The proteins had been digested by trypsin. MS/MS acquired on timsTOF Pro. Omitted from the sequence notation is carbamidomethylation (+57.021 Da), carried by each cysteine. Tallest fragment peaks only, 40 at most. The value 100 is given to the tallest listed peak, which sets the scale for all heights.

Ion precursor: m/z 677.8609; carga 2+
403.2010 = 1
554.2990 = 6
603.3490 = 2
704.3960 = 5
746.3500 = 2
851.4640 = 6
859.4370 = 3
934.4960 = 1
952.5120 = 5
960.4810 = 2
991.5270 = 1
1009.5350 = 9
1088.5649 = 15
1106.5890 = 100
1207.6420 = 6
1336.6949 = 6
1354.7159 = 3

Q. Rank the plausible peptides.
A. FTPGTFTNQITK, probability 99%

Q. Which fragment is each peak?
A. 403.2010 is b4 | 603.3490 is y5 | 704.3960 is y6 | 851.4640 is y7 | 934.4960 is y8-H2O | 952.5120 is y8 | 991.5270 is y9-H2O | 1009.5350 is y9 | 1106.5890 is y10 | 1207.6420 is y11